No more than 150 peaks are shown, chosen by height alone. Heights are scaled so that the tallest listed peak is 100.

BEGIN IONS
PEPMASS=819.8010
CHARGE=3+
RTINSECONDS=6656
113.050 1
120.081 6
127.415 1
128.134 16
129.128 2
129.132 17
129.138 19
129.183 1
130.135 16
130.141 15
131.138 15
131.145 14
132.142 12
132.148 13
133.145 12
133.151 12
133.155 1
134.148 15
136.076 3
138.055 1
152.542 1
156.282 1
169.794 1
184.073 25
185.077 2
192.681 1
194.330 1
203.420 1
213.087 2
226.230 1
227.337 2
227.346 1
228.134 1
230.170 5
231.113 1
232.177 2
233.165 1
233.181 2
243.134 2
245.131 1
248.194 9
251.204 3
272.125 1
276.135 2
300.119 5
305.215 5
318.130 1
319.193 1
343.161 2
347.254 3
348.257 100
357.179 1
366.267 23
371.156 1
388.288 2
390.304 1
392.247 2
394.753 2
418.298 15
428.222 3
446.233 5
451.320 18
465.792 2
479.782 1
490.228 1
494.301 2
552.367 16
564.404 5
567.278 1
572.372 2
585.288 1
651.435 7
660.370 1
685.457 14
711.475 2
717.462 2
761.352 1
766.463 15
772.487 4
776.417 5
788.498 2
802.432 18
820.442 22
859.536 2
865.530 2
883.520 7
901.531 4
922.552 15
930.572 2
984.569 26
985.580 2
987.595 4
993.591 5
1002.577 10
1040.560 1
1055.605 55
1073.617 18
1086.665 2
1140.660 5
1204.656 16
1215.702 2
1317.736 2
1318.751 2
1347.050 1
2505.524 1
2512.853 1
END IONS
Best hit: (tmtpro)-LPGISETAMIFAGVDVTK(tmtpro)
Assignment confidence: firm, 99%
Modified residues: a TMTpro tag on the N-terminus and a TMTpro tag on K18; Chemical formula: C99[13C]14H187N21[15N]4O32S; Calculated mass: 2456.3846 Da; Explained intensity: 61%; Bonds covered: 16 of 17; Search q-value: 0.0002; Species: Rattus norvegicus; Order taken from the database: P2-G3
Assigned peaks: 120.08 imm F, 128.13 tag reporter, 129.13 tag reporter, 129.13 tag reporter, 129.14 tag reporter, 130.14 tag reporter, 130.14 tag reporter, 131.14 tag reporter, 131.15 tag reporter, 132.14 tag reporter, 132.15 tag reporter, 133.15 tag reporter, 133.15 tag reporter, 133.16 tag reporter, 134.15 tag reporter, 228.13 int(AGV), 245.13 int(MI), 272.13 int(GVD), 276.14 int(FAG), 300.12 int(SET-H2O), 305.22 whole tag, 318.13 int(SET), 343.16 int(AGVD), 390.30 a1, 418.30 b1, 451.32 y1, 552.37 y2, 572.37 b3, 585.29 int(PGISET), 651.44 y3, 685.46 b4, 766.46 y4, 772.49 b5, 865.53 y5, 883.52 b6-H2O, 901.53 b6, 922.55 y6, 984.57 b7-H2O, 985.58 b7-H2O 13C, 993.59 y7, 1002.58 b7, 1055.61 b8-H2O, 1073.62 b8, 1140.66 y8, 1204.66 b9, 1317.74 b10

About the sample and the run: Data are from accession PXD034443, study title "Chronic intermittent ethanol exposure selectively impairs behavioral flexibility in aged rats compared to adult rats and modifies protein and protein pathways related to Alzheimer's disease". In terms of species, the sample is from Rattus norvegicus. Recorded for this sample: material: hippocampus; time: aged (70 weeks old at start); tmt mix: ethanol gavage and water gavage rats; fraction: 16. Enzyme: trypsin. The spectra were recorded on Q Exactive HF.